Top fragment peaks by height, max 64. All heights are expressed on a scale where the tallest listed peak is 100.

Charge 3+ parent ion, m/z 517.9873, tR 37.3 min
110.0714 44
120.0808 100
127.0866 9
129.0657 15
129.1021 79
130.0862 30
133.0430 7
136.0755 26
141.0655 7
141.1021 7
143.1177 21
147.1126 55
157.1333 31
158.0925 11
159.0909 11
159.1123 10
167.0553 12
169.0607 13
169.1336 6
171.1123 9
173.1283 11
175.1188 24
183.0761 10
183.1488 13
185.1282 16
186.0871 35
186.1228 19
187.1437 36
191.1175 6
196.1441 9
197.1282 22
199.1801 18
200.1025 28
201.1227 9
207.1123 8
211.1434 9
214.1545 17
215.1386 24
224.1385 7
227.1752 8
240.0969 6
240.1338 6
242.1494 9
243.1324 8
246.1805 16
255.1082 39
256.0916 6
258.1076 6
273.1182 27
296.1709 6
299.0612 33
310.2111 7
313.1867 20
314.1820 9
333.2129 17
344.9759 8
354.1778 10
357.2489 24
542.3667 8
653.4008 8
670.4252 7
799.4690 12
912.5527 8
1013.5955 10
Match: LAQLITLEQGKPLK (very strong, 99%)
Formula: C71H126N18O20; Calculated monoisotopic mass: 1550.9396 Da; Cleavages seen: 9 of 13; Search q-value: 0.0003; Order not fixed by the main ion series: L1-A2, G10-K11, P12-L13
Interpreted peaks: {"129.1021": "y1-H2O", "130.0862": "y1-NH3", "147.1126": "y1", "157.1333": "a2", "185.1282": "b2", "313.1867": "b3", "314.1820": "internal-QGK", "357.2489": "y3", "542.3667": "y5", "653.4008": "y6-NH3", "670.4252": "y6", "799.4690": "y7", "912.5527": "y8", "1013.5955": "y9"}

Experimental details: Proteolysis: trypsin. The experiment used HCD for fragmentation.